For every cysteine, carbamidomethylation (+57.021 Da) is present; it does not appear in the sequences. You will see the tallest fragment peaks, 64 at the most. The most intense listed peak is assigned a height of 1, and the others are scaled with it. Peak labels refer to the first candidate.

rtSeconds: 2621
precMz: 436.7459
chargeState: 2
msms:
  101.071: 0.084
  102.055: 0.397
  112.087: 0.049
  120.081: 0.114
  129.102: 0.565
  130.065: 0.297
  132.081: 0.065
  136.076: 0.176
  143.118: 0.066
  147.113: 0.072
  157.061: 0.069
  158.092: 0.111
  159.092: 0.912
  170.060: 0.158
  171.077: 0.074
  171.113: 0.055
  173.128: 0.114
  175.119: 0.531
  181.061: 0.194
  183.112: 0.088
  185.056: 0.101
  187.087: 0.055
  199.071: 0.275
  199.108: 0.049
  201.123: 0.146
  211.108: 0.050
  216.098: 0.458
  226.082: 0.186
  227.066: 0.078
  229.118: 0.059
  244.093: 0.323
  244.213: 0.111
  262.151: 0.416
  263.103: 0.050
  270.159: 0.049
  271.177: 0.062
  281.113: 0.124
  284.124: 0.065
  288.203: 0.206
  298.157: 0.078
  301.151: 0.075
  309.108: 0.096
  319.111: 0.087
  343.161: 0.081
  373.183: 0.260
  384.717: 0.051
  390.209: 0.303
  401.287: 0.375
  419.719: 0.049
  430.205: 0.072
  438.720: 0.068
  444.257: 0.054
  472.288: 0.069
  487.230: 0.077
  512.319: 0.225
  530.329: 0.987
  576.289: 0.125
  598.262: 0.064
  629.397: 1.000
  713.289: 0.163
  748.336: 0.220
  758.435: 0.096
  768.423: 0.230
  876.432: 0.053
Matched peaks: y1 (175.119); y2 (288.203); y3 (401.287); y4 (530.329); y5 (629.397); y6 (758.435); b2 (244.093); b3 (343.161); y1-NH3 (158.092); y2-NH3 (271.177); y4-H2O (512.319); b2-H2O (226.082); b2-NH3 (227.066); a2 (216.098); E immonium (102.055); R-NH3 immonium (112.087)
Proposed peptide: NEVELIR
Est. probability: 0.99
Mods: none; Backbone bonds with an ion: 6 of 6; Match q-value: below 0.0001; Observed mass: 871.477 Da
Probable co-eluting peptide: EDWKGDWQSR/3 at m/z 436.20, with y2 (262.151); y3 (390.209); y4 (576.289); y6 (748.336); y7 (876.432)

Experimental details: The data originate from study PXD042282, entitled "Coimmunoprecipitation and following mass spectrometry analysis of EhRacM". Sample source (organism): Entamoeba histolytica HM-1:IMSS. Sample conditions: strain: HM-1:IMSS; material: trophozoites; genotype: HA-EhRacM overexpression; treatment: DSP crosslinking; medium: BIS medium; extract: anti-HA co-immunoprecipitation eluate. Proteins were subjected to digestion with trypsin. What were the spectra measured on? Orbitrap Fusion Lumos.